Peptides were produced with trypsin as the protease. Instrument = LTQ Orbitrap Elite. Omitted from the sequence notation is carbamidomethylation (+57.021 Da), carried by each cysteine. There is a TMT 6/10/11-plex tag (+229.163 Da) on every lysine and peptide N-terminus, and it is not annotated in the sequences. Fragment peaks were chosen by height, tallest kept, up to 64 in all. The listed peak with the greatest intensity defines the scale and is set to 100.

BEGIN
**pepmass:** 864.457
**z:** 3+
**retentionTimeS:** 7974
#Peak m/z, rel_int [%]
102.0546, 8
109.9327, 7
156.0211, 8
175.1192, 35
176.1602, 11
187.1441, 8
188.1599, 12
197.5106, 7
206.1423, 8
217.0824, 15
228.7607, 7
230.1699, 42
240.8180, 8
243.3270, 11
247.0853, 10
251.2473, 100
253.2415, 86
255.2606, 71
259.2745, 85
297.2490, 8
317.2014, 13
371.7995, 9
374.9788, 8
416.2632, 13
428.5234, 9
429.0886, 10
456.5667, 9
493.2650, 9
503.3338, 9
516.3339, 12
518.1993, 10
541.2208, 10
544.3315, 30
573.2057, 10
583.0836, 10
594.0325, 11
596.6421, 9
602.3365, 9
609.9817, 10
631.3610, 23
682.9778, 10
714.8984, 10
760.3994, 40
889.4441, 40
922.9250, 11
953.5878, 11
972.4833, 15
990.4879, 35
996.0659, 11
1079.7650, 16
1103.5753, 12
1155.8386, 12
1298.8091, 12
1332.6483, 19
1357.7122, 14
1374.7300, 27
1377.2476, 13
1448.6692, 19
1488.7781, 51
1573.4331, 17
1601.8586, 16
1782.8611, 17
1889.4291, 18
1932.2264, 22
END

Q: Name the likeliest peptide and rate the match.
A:
1) SQVSEETLNDDIEKEIQR (99%)

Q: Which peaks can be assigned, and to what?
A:
ion	m/z
immonium E	102.05
y1+	175.12
whole tag	230.17
b1+	317.20
y3+	416.26
a3+	516.33
b3+	544.33
b4+	631.36
b5+	760.40
b6+	889.44
b7-H2O+	972.48
b7+	990.49
b8+	1103.58
b10+	1332.65
y9-NH3+	1357.71
y9+	1374.73
y10+	1488.78
y11+	1601.86

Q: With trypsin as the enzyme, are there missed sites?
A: Missed sites: 1, after K14.

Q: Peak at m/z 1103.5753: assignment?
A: m/z: 1103.5753 | Ion: b8+ | Description: the first 8 residues (SQVSEETL), charge 1+